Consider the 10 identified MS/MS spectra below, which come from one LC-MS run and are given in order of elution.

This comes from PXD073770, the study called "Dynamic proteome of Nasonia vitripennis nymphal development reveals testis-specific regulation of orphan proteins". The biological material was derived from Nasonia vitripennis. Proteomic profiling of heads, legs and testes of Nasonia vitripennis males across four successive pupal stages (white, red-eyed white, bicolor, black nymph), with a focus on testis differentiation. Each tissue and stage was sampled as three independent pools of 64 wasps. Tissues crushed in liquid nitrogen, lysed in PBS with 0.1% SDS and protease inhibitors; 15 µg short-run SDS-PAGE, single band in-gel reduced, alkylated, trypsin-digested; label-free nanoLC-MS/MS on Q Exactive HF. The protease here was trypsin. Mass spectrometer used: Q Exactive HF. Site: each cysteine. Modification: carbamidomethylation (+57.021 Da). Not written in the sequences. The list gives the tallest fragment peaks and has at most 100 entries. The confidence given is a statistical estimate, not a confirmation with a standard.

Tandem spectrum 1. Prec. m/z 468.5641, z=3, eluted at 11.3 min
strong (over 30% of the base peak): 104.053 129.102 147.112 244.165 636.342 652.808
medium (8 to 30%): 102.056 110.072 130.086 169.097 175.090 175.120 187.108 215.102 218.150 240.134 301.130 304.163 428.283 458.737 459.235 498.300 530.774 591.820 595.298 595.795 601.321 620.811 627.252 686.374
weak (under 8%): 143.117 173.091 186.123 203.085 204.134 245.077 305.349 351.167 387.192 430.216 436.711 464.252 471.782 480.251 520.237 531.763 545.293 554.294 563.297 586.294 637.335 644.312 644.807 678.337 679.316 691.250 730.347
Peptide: VDETTKEHLM[+15.9949]GK [0.99]
Modified residues: oxidation on M10; Intensity explained: 50%
Annotation: y1 +K at 147.112, y2 +G at 204.134, y3 +M[+15.9949] at 351.167, y4 +L at 464.252, y6 +EH at 730.347, y8(2+) +TK at 480.251, y9(2+) +T at 530.774, y10(2+) +E at 595.298, y11(2+) +D at 652.808, b2 +VD at 215.102, y1-H2O at 129.102, y1-NH3 at 130.086, y2-H2O at 186.123, y10-CH4SO(2+) at 563.297, y10-H2O(2+) at 586.294, y11-CH4SO(2+) at 620.811, a2 at 187.108, immonium E at 102.056, immonium M at 104.053, immonium H at 110.072

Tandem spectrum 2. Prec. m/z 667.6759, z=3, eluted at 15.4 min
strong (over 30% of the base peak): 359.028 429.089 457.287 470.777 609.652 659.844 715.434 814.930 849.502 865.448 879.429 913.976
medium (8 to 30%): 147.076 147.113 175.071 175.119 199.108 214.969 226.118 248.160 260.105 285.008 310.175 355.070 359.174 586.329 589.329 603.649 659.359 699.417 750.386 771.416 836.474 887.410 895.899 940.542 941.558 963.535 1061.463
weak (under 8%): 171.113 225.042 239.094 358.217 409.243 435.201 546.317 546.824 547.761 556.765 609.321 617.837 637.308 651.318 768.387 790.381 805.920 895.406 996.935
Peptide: SSPTSGEKEGTPQPIKETK [0.90]
Modified residues: none; Intensity explained: 39%
Annotation: y1 +K at 147.113, y2 +T at 248.160, y6 at 715.434, y6(2+) at 358.217, y8 +PQ at 940.542, y8(2+) at 470.777, y14(2+) at 771.416, y15(2+) +S at 814.930, y16(2+) +T at 865.448, y17(2+) +P at 913.976, y17(3+) at 609.652, b2 +SS at 175.071, b11 at 1061.463, y15-H2O(2+) at 805.920, a2 at 147.076

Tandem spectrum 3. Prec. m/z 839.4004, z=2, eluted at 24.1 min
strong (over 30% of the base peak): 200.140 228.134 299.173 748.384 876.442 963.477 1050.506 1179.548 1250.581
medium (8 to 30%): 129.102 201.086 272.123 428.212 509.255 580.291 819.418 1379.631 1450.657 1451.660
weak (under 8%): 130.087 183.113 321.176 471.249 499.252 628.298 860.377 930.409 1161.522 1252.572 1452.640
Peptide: NIAEAESSGAPAASTSSK [0.99]
Modified residues: none; Intensity explained: 96%
Annotation: y3 +SSK at 321.176, y5 +ST at 509.255, y6 +A at 580.291, y8 +PA at 748.384, y9 +A at 819.418, y10 +G at 876.442, y11 +S at 963.477, y12 +S at 1050.506, y13 +E at 1179.548, y14 +A at 1250.581, y15 +E at 1379.631, y16 +A at 1450.657, b2 +NI at 228.134, b3 +A at 299.173, b4 +E at 428.212, b5 +A at 499.252, b6 +E at 628.298, b10 at 930.409, y1-H2O at 129.102, y1-NH3 at 130.087, y13-H2O at 1161.522, a2 at 200.140, int. AE at 201.086, int. AEA at 272.123, y16 iso1 at 1451.660

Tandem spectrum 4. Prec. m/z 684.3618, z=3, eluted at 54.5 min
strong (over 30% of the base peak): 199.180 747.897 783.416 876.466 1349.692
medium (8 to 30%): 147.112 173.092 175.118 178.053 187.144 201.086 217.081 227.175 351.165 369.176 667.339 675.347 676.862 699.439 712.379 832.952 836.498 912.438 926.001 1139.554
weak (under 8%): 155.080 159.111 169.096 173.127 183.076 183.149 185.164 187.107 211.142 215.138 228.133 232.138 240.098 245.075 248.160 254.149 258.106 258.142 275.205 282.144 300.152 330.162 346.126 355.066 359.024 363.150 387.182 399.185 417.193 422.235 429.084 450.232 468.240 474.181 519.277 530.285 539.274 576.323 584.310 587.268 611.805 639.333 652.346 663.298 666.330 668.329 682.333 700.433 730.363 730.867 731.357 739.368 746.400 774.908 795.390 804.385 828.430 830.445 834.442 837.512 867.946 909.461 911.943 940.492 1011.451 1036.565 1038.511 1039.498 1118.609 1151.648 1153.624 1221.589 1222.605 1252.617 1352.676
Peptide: EAVSVAAANAARPALEHAFR [0.99]
Modified residues: none; Intensity explained: 46%
Annotation: y1 +R at 175.118, y4 +HAF at 530.285, y5(2+) +E at 330.162, y8 +PAL at 940.492, y12(2+) at 676.862, y13(2+) +A at 712.379, y14(2+) +A at 747.897, y15(2+) +A at 783.416, y16(2+) +V at 832.952, y17(2+) +S at 876.466, y18(2+) +V at 926.001, b2 +EA at 201.086, b3 +V at 300.152, b4 +S at 387.182, y15-NH3(2+) at 774.908, y17-NH3(2+) at 867.946, b2-H2O at 183.076, b3-H2O at 282.144, b4-H2O at 369.176, b5-H2O at 468.240, b6-H2O at 539.274, b9-H2O at 795.390, a2 at 173.092, int. VS-CO at 159.111, int. PA at 169.096, int. VS at 187.107, int. AVS at 258.142
Apparently also in the isolation window: ILTDEQPLTEYNIDEKK, 3+, precursor 683.68. Ions: y1 at 147.112, b2 at 227.175, y2 at 275.205, y4 at 519.277, y6 at 746.400, y7 at 909.461, y8 at 1038.511, y9 at 1139.554, y11 at 1349.692

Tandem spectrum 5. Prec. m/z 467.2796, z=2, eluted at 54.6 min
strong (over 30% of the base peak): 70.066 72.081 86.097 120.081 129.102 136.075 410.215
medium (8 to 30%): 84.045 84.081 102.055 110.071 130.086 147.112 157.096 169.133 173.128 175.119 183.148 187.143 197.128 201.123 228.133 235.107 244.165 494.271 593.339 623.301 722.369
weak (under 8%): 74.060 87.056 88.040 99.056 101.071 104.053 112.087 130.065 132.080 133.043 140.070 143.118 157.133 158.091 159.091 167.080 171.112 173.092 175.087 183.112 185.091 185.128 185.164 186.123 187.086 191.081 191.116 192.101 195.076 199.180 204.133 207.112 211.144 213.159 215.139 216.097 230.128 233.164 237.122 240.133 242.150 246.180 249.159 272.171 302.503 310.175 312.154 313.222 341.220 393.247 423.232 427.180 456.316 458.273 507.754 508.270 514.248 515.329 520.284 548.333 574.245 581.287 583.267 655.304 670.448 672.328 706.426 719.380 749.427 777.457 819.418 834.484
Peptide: VGALVAFTR [0.99]
Modified residues: none; Intensity explained: 46%
Annotation: y1 +R at 175.119, y3 +FT at 423.232, y4 +A at 494.271, y5 +V at 593.339, y6 +L at 706.426, y7 +A at 777.457, y8 +G at 834.484, b2 +VG at 157.096, b3 +A at 228.133, b4 +L at 341.220, y1-NH3 at 158.091, a2 at 129.102, a4 at 313.222, prec-H2O(2+) at 458.273, int. VA-CO at 143.118, int. AL-CO at 157.133, int. VA at 171.112, int. AL at 185.128, int. LV-CO at 185.164, int. LV at 213.159, int. GAL at 242.150, immonium V at 72.081, immonium T at 74.060, immonium L/I at 86.097, immonium R-NH3 at 112.087, immonium F at 120.081

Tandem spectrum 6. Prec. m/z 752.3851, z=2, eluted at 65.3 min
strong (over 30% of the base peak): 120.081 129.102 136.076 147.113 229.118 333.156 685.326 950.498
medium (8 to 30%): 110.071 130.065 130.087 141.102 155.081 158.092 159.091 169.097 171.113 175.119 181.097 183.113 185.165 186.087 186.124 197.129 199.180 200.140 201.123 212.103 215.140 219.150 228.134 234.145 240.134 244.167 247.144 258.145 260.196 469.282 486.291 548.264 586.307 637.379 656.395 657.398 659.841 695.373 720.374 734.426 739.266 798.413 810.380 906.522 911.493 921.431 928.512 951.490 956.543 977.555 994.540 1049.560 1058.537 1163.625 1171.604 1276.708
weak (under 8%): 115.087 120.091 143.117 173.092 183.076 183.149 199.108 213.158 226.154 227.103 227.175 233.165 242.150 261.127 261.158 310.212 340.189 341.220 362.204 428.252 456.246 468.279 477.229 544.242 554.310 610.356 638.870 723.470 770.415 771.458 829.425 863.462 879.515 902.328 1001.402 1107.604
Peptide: NAFLM[+15.9949]LLHADQSK [0.99]
Modified residues: oxidation on M5; Intensity explained: 37%
Annotation: y1 +K at 147.113, y2 +S at 234.145, y3 +Q at 362.204, y4 +D at 477.229, y5 +A at 548.264, y6 +H at 685.326, y7 +L at 798.413, y8 +L at 911.493, y8(2+) at 456.246, y9 +M[+15.9949] at 1058.537, y10 +L at 1171.604, y10(2+) at 586.307, y11(2+) +F at 659.841, y12(2+) +A at 695.373, b2 +NA at 186.087, b3 +F at 333.156, y1-H2O at 129.102, y1-NH3 at 130.087, y10-CH4SO(2+) at 554.310, a2 at 158.092, immonium H at 110.071, immonium F at 120.081

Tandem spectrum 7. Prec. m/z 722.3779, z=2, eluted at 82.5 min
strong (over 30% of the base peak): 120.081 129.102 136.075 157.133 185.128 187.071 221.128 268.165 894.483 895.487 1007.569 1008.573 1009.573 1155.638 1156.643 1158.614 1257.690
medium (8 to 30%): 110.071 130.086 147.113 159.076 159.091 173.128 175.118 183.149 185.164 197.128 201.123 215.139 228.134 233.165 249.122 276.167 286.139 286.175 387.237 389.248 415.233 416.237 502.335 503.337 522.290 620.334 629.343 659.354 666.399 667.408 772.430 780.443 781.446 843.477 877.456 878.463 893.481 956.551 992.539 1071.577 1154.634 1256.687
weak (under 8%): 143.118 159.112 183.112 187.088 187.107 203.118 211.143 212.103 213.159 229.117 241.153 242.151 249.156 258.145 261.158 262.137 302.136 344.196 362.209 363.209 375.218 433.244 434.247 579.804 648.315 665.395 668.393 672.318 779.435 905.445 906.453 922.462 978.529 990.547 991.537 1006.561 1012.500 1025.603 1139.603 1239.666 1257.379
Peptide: DAVSDLAIHFLDK [0.99]
Modified residues: none; Intensity explained: 26%
Annotation: y1 +K at 147.113, y2 +D at 262.137, y3 +L at 375.218, y4 +F at 522.290, y5 +H at 659.354, y6 +I at 772.430, y7 +A at 843.477, y8 +L at 956.551, y9 +D at 1071.577, y10 +S at 1158.614, y10(2+) at 579.804, y11 +V at 1257.690, y11(2+) at 629.343, b2 +DA at 187.071, b3 +V at 286.139, b7 at 672.318, b9 +IH at 922.462, y1-H2O at 129.102, y1-NH3 at 130.086, y11-H2O at 1239.666, y11-H2O(2+) at 620.334, a2 at 159.076, a3 at 258.145, int. VSD at 302.136, immonium H at 110.071, immonium F at 120.081

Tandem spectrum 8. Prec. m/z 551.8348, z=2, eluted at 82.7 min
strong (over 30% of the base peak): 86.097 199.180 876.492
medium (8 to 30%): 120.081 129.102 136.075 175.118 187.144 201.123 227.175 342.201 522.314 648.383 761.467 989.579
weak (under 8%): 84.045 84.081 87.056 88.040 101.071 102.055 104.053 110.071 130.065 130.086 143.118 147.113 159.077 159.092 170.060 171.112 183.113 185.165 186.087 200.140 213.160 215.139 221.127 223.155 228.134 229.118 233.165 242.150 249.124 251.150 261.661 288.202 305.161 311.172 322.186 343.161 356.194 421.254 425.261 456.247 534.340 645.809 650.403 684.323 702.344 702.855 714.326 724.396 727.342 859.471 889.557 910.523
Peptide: ILDINLVFR [0.99]
Modified residues: none; Intensity explained: 65%
Annotation: y1 +R at 175.118, y2 +F at 322.186, y3 +V at 421.254, y4 +L at 534.340, y5 +N at 648.383, y6 +I at 761.467, y7 +D at 876.492, y8 +L at 989.579, b2 +IL at 227.175, b3 +D at 342.201, y2-NH3 at 305.161, y7-NH3 at 859.471, a2 at 199.180, int. LV-CO at 185.165, int. IN-CO at 200.140, int. LD-CO at 201.123, int. LV at 213.160, int. IN at 228.134, int. LD at 229.118, int. DIN at 343.161, int. LDIN at 456.247, immonium L/I at 86.097, immonium N at 87.056, immonium D at 88.040, immonium F at 120.081

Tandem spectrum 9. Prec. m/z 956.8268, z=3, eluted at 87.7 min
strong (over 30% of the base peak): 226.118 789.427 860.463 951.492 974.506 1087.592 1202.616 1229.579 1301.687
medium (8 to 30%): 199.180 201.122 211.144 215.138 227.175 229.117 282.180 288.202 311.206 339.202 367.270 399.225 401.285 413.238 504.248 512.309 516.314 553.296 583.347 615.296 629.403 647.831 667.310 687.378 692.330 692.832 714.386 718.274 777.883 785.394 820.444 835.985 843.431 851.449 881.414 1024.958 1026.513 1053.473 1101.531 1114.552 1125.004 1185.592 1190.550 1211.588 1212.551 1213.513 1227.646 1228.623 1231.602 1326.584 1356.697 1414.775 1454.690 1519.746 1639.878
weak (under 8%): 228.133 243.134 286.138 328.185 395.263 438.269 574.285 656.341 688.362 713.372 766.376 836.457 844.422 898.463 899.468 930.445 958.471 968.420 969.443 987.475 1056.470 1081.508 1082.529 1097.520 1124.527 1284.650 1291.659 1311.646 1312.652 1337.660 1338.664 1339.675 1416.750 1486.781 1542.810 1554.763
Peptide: LLGEVAMESGNQPGALVDLNACLDLLR [0.99]
Modified residues: only the fixed ones; Intensity explained: 58%
Annotation: y2 +LR at 288.202, y3 +L at 401.285, y4 +D at 516.314, y5 +L at 629.403, y6 +C at 789.427, y7 +A at 860.463, y8 +N at 974.506, y9 +L at 1087.592, y10 +D at 1202.616, y11 +V at 1301.687, y12 +L at 1414.775, y15 +PGA at 1639.878, y15(2+) at 820.444, y23(2+) at 1228.623, b2 +LL at 227.175, b4 +GE at 413.238, b5 +V at 512.309, b6 +A at 583.347, b7 +M at 714.386, b8 +E at 843.431, b10 +SG at 987.475, b11 +N at 1101.531, b12 +Q at 1229.579, b15 +PGA at 1454.690, y10-NH3 at 1185.592, y11-NH3 at 1284.650, y25-H2O(2+) at 1312.652, b12-NH3 at 1212.551, a2 at 199.180, int. EV-CO at 201.122, int. QP at 226.118, int. LN at 228.133, int. EV at 229.117, int. GEV at 286.138, int. LVD at 328.185, int. PGAL at 339.202, int. LGEV at 399.225, int. PGALV at 438.269, int. PGALVD at 553.296
Apparently also in the isolation window: LPAIYEIYPNLFFDAK, 2+, precursor 957.51. Ions: b2 at 211.144, b3 at 282.180, b4 at 395.263, y8 at 951.492, y9 at 1114.552, y10 at 1227.646, y12 at 1519.746

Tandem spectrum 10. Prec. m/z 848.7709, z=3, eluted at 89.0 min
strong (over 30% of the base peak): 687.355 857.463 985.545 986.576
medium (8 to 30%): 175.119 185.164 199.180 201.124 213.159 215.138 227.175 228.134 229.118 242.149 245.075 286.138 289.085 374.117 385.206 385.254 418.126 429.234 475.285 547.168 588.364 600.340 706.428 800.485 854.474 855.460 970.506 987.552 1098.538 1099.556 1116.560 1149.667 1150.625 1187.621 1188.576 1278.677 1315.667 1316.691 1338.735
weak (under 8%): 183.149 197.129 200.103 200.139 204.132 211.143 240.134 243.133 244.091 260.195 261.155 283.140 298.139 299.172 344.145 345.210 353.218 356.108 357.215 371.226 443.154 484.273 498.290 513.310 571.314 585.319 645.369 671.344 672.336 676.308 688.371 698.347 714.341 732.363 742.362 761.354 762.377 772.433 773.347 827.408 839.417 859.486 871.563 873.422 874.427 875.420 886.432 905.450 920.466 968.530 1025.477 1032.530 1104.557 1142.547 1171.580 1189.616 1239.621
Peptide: GLDVLSTEDSVLQAMQGLSSQPIR [0.99]
Modified residues: none; Intensity explained: 22%
Annotation: y1 +R at 175.119, y3 +PI at 385.254, y4 +Q at 513.310, y5 +S at 600.340, y9 at 985.545, y11 +AM at 1187.621, y12 +Q at 1315.667, b3 +GLD at 286.138, b4 +V at 385.206, b5 +L at 498.290, b6 +S at 585.319, b11 at 1116.560, y9-NH3 at 968.530, y9-H2O(2+) at 484.273, y10-NH3 at 1099.556, b11-H2O at 1098.538, a4 at 357.215, int. QGL at 299.172